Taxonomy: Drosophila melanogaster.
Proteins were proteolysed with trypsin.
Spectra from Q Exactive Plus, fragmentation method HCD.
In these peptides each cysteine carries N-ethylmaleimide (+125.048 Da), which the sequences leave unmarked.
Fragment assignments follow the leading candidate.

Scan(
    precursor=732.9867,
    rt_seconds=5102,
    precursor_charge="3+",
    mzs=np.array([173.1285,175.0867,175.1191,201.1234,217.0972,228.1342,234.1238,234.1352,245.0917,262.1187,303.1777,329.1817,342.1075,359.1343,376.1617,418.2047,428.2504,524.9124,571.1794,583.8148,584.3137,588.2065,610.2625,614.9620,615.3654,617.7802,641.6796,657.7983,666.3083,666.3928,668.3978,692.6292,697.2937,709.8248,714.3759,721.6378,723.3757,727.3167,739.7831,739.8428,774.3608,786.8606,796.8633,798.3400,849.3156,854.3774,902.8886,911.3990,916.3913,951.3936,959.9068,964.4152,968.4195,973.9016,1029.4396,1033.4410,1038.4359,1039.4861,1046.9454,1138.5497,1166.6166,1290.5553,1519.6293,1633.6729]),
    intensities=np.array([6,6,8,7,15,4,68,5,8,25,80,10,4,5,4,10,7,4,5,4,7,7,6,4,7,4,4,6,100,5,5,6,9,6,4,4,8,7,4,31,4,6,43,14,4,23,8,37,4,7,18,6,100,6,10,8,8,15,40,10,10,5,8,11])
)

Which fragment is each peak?
175.1191 is y(1)+, 303.1777 is y(2)+, 418.2047 is y(3)+, 964.4152 is y(8)+, 617.7802 is y(10)++, 666.3083 is y(11)++, 739.8428 is y(12)++, 796.8633 is y(13)++, 854.3774 is y(14)++, 911.3990 is y(15)++, 968.4195 is y(16)++, 262.1187 is b(2)+, 376.1617 is b(3)+, 1290.5553 is b(11)+, 657.7983 is y(11)-NH3++, 902.8886 is y(15)-NH3++, 959.9068 is y(16)-NH3++, 1033.4410 is y(17)-NH3++, 245.0917 is b(2)-NH3+, 359.1343 is b(3)-NH3+, 588.2065 is b(5)-NH3+, 849.3156 is b(7)-NH3+, 234.1238 is a(2)+, 727.3167 is prec-NH3+++

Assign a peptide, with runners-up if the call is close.
NFNNDNFPNRGPNYDDQR (confident, 99%)